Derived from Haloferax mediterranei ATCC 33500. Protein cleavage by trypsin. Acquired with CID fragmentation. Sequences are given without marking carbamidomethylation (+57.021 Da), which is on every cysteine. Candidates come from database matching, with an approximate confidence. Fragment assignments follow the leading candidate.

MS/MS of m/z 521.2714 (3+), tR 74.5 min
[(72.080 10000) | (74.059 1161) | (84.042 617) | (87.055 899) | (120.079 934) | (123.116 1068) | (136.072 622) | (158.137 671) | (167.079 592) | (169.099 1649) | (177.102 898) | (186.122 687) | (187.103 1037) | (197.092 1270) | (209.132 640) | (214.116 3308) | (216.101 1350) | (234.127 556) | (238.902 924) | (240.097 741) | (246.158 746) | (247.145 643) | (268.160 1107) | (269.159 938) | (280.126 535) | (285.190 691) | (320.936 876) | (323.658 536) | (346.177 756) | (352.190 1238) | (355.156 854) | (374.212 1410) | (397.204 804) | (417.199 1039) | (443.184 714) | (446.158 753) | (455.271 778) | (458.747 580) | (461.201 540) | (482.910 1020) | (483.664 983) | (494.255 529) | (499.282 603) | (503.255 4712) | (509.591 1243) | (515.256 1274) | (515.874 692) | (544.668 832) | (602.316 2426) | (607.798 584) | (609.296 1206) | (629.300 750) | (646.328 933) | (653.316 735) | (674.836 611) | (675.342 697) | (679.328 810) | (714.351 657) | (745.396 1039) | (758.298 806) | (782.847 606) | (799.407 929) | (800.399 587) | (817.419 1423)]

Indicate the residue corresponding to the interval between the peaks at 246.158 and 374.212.
The distance between the peaks is 128.054, which fits the residue mass of glutamine (Q), 128.059.

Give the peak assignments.
246.158 is y2 +AR; 374.212 is y3 +Q; 503.255 is y4 +E; 602.316 is y5 +V; 352.190 is y6 2+ +T; 817.419 is y7 +N; 458.747 is y8 2+ +V; 674.836 is y12 2+; 214.116 is b2 +VN; 646.328 is b6; 745.396 is b7 +V; 799.407 is y7-H2O; 800.399 is y7-NH3; 197.092 is b2-NH3; 629.300 is b6-NH3; 186.122 is a2; 285.190 is a3; 247.145 is internal FV; 72.080 is imm V; 74.059 is imm T; 87.055 is imm N; 120.079 is imm F; 675.342 is y12 2+ isotope

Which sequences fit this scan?
VNVEGFVNTVEQAR
Probability: 0.99

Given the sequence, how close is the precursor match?
The deviation from the calculated m/z of 521.2705 is +1.8 ppm.

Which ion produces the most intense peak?
Identity of m/z 72.080: imm V - the immonium ion of valine.

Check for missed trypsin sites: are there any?
The peptide contains none.